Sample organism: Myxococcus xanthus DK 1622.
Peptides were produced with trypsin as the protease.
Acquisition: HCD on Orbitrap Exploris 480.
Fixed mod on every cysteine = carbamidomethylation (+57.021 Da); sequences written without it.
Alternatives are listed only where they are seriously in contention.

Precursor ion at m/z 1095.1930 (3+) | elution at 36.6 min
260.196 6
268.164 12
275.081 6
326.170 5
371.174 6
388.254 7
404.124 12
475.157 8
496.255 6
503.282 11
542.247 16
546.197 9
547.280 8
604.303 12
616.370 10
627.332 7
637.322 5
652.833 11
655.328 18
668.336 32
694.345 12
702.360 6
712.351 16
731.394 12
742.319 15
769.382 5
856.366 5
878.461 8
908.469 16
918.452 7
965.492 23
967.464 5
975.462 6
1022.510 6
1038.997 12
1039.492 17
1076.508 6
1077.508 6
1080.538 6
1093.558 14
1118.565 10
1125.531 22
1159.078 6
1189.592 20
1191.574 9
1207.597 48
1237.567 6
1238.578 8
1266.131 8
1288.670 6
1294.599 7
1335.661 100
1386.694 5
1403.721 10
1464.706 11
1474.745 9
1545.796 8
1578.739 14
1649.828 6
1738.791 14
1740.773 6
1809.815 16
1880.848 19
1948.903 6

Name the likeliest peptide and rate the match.
SPIDELGPVNANPVAACNEPLCSFDLDQLK - very likely, 90% or PSIDELGPVNANPVAACNEPLCSFDLDQLK - long shot, 10%

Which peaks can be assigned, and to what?
260.196 = y2+, 268.164 = internal LGP, 275.081 = internal CN, 326.170 = internal PID, 371.174 = internal PLC, 388.254 = y3+, 404.124 = internal CNE, 475.157 = internal ACNE, 496.255 = internal PVNAN, 503.282 = y4+, 542.247 = b5+, 616.370 = y5+, 627.332 = a6+, 637.322 = b6-H2O+, 655.328 = b6+, 668.336 = y11++, 694.345 = b7-H2O+, 712.351 = b7+, 731.394 = y6+, 878.461 = y7+, 908.469 = b9+, 965.492 = y8+, 1022.510 = b10+, 1038.997 = y18++, 1039.492 = y18++ 13C, 1093.558 = b11+, 1125.531 = y9+, 1189.592 = b12-H2O+, 1207.597 = b12+, 1335.661 = y11+, 1386.694 = b14-NH3+, 1403.721 = b14+, 1464.706 = y12+, 1474.745 = b15+, 1545.796 = b16+, 1578.739 = y13+, 1738.791 = y14+, 1809.815 = y15+, 1880.848 = y16+, 1948.903 = b19+
Likely also present: AAQAEAQVESLTVGQGGAEAQVASLTEELEAAR (3+), giving 769.382 = b8+, 918.452 = y8+, 1118.565 = y10+, 1288.670 = y12+